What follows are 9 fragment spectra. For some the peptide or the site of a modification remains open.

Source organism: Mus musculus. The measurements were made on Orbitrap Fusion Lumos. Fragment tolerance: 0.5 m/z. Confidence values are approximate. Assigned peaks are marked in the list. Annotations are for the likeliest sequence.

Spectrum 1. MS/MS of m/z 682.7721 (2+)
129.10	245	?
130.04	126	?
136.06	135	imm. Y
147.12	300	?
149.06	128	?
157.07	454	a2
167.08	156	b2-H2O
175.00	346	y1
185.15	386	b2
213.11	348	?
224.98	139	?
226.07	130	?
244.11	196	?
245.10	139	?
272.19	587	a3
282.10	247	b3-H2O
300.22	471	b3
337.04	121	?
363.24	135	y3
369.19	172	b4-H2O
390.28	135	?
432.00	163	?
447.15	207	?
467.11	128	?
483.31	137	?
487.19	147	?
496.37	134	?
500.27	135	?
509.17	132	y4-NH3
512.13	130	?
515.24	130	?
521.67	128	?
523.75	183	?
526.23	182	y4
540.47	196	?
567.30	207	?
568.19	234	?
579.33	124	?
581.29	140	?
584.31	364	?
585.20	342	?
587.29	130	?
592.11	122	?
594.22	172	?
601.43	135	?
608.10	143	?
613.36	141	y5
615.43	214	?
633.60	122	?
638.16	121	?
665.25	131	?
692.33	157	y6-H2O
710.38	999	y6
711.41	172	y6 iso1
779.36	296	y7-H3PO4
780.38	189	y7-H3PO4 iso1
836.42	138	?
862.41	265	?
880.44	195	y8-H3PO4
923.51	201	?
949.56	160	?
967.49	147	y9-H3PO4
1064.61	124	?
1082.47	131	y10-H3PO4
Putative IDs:
- SPDSTS(ph)PSYSTR (95%)
Modified residues: phosphorylation on S6 | Taxon: Mus musculus | Precursor neutral mass: 1363.530 Da

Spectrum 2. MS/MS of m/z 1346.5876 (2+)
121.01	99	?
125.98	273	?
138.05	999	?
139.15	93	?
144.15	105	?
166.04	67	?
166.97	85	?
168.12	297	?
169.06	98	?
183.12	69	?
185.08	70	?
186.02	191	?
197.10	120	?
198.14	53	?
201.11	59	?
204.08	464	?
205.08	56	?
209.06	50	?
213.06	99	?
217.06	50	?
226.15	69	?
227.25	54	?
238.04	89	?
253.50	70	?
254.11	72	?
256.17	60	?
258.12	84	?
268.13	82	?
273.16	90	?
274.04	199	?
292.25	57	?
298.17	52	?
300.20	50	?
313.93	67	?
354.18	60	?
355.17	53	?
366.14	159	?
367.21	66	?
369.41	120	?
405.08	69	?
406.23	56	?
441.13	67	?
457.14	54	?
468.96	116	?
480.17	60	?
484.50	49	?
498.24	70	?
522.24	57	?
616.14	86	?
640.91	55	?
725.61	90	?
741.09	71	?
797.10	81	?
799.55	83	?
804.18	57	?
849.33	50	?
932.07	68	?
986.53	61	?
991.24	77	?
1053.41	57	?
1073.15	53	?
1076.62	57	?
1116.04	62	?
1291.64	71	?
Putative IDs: no reliable match
Precursor neutral mass: 2691.161 Da

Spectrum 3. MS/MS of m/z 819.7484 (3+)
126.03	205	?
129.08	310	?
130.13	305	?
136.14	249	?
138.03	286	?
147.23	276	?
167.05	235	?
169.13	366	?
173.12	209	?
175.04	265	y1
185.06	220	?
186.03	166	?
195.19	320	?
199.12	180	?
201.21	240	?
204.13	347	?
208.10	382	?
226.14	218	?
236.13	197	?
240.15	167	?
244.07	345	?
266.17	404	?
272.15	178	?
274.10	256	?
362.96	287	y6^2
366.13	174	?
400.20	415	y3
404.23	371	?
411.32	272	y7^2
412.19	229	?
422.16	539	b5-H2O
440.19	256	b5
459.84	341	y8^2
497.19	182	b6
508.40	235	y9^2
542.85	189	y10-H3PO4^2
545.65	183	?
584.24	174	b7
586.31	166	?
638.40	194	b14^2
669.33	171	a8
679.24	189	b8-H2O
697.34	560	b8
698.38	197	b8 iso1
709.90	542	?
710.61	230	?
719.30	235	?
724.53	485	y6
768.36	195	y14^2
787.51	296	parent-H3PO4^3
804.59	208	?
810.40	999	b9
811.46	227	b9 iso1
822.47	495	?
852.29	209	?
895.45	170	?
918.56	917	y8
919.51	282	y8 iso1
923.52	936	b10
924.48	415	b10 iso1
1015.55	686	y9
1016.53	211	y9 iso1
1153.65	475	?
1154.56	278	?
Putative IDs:
- ASGSHGSLLLPPASS(ph)PPPPQVPQR (95%)
Modified residues: phosphorylation on S15 | Taxon: Mus musculus | Precursor neutral mass: 2456.223 Da

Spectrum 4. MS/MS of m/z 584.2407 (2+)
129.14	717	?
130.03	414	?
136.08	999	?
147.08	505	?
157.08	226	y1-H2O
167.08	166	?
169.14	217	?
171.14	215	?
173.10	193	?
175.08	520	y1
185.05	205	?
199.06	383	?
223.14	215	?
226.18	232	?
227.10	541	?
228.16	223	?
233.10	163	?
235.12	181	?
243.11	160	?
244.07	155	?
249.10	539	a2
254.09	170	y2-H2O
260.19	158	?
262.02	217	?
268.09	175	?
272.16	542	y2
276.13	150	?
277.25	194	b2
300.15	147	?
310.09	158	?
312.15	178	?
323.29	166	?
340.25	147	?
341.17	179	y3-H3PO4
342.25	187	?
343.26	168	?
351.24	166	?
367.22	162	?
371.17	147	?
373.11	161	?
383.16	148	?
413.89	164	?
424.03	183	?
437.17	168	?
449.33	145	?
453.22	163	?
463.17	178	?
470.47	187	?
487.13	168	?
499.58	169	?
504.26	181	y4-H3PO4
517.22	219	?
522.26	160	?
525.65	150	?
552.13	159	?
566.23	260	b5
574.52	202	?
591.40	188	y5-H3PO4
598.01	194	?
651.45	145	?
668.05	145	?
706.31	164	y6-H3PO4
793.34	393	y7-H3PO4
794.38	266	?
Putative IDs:
- YLSDSYS(ph)PR (85%)
- YLSDS(ph)YSPR (10%)
These differ only in where the modification sits.
Modified residues: phosphorylation on S7 | Taxon: Mus musculus | Precursor neutral mass: 1166.467 Da

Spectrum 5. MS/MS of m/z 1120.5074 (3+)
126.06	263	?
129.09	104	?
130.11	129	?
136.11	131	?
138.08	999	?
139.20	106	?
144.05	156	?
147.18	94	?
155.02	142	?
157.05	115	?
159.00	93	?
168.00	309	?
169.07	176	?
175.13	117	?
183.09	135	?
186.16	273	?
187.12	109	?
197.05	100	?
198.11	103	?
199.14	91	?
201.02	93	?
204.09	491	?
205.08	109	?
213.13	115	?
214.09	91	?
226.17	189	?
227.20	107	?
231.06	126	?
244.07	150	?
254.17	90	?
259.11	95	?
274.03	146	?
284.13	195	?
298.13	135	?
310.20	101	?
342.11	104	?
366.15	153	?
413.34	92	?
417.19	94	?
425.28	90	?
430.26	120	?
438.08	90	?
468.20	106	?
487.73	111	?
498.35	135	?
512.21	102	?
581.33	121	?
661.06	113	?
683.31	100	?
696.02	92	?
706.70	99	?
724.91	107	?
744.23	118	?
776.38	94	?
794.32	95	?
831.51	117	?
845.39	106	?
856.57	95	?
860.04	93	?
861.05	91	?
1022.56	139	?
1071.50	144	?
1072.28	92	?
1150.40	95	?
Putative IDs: unassigned
Precursor neutral mass: 3358.500 Da

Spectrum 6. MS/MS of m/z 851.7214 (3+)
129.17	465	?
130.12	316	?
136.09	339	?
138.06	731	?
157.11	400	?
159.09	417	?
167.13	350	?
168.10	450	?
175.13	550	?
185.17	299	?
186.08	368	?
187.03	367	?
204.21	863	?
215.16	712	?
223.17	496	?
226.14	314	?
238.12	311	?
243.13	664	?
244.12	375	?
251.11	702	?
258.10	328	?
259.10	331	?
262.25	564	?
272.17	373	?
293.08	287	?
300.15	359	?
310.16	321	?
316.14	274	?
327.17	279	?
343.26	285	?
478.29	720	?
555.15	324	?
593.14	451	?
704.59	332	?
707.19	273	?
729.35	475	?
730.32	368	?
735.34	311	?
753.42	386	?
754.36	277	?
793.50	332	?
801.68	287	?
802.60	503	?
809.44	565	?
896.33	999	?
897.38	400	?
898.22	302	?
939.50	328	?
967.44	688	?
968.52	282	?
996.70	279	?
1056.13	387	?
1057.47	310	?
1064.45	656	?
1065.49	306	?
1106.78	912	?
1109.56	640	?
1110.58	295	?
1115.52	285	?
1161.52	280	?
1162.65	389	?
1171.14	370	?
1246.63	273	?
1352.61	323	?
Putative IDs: no confident match
Precursor neutral mass: 2552.142 Da

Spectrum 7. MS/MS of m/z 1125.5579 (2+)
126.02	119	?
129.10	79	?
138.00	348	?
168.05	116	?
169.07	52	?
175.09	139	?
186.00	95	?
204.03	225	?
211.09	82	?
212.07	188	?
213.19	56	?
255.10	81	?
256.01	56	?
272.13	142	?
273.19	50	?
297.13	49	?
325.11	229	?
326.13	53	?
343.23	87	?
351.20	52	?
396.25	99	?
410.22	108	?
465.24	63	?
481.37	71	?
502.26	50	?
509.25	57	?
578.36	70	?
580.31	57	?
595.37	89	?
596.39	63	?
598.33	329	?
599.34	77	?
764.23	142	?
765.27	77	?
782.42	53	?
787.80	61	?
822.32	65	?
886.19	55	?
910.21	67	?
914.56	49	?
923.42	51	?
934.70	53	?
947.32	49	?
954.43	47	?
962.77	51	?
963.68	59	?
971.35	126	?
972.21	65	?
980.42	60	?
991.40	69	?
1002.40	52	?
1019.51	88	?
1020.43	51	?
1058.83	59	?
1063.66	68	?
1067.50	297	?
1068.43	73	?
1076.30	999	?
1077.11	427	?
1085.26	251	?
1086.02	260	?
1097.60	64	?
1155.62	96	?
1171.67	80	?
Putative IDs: no confident match
Precursor neutral mass: 2249.101 Da

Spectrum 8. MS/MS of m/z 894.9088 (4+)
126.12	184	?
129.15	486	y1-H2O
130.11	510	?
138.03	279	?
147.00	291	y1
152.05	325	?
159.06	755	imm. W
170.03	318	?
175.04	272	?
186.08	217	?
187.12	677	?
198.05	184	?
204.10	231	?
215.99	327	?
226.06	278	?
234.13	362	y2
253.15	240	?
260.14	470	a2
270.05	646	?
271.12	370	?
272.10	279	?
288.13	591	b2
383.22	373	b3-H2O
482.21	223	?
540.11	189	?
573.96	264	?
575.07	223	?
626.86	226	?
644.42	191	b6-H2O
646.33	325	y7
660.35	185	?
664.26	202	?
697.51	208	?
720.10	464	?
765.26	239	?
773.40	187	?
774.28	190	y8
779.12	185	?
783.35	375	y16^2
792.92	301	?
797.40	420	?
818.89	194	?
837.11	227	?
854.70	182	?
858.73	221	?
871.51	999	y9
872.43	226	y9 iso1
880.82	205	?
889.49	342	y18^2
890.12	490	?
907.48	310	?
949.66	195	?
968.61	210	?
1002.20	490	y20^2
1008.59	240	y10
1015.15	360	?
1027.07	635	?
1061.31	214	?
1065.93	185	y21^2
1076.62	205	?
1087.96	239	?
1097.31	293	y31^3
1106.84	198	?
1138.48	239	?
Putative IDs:
- WTISSSDES(ph)EDEKPKPDKPSASSHPQAGQGVSK (25%)
- WTISSS(ph)DESEDEKPKPDKPSASSHPQAGQGVSK (25%)
- WTISS(ph)SDESEDEKPKPDKPSASSHPQAGQGVSK (25%)
- WTIS(ph)SSDESEDEKPKPDKPSASSHPQAGQGVSK (15%)
These differ only in where the modification sits.
Taxon: Mus musculus | Precursor neutral mass: 3575.606 Da

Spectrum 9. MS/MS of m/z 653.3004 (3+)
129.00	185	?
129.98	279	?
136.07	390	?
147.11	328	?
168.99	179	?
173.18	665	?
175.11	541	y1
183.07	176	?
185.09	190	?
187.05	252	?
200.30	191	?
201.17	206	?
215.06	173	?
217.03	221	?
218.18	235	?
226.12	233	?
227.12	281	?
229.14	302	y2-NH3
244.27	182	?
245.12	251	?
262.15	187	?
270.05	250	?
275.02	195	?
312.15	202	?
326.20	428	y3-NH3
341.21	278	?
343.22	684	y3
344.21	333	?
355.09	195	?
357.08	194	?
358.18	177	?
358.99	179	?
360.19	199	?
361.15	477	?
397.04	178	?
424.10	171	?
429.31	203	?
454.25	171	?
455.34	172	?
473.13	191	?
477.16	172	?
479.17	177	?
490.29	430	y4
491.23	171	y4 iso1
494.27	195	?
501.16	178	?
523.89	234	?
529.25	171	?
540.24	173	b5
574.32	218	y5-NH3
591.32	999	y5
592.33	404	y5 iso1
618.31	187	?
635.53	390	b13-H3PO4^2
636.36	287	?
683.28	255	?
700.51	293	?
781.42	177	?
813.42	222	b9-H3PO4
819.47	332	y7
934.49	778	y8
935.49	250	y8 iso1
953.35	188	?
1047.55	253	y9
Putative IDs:
- GSIS(ph)DGSNILDEVTFPAR (45%)
- GS(ph)ISDGSNILDEVTFPAR (30%)
- GSISDGS(ph)NILDEVTFPAR (20%)
These differ only in where the modification sits.
Taxon: Mus musculus | Precursor neutral mass: 1956.879 Da